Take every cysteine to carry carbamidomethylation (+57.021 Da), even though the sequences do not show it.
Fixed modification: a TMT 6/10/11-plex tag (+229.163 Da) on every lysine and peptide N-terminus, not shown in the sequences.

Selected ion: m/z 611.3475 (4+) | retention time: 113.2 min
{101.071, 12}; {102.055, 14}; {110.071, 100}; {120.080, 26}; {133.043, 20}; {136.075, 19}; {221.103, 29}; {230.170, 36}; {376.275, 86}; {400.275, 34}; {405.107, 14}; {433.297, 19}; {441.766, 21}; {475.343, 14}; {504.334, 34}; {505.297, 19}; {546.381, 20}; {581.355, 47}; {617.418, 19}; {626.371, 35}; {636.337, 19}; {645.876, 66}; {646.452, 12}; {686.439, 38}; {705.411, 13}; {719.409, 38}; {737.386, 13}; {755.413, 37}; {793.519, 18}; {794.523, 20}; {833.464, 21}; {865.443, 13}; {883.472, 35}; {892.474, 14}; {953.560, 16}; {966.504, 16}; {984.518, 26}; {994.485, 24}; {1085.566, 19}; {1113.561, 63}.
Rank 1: AKPPPPDEFIDCLQK [very strong]
Elemental formula: C103[13C]12H183N22[15N]3O30S; Error: +0.5 ppm; Bond coverage: 8 of 14; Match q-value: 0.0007; From protein: SH3 domain-containing protein (EPS8, A0ABI7Z1D7); Residues: 421-435; Organism: Felis catus
Fragment annotation:
{101.071, 12} = Imm-Q; {102.055, 14} = Imm-E; {110.071, 100} = unassigned; {120.080, 26} = Imm-F; {133.043, 20} = Imm-C(cam); {136.075, 19} = unassigned; {221.103, 29} = unassigned; {230.170, 36} = tag ion; {376.275, 86} = y1; {400.275, 34} = unassigned; {405.107, 14} = unassigned; {433.297, 19} = unassigned; {441.766, 21} = unassigned; {475.343, 14} = unassigned; {504.334, 34} = y2; {505.297, 19} = unassigned; {546.381, 20} = unassigned; {581.355, 47} = b7^2+; {617.418, 19} = y3; {626.371, 35} = unassigned; {636.337, 19} = unassigned; {645.876, 66} = b8^2+; {646.452, 12} = unassigned; {686.439, 38} = unassigned; {705.411, 13} = unassigned; {719.409, 38} = b9^2+; {737.386, 13} = unassigned; {755.413, 37} = unassigned; {793.519, 18} = unassigned; {794.523, 20} = unassigned; {833.464, 21} = b11^2+; {865.443, 13} = unassigned; {883.472, 35} = unassigned; {892.474, 14} = y5; {953.560, 16} = unassigned; {966.504, 16} = unassigned; {984.518, 26} = unassigned; {994.485, 24} = unassigned; {1085.566, 19} = unassigned; {1113.561, 63} = unassigned.

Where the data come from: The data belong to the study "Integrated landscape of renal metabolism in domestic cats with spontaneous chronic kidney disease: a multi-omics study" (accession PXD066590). Sample: Felis catus. Digestion enzyme: trypsin. Acquisition instrument: Orbitrap Fusion Lumos.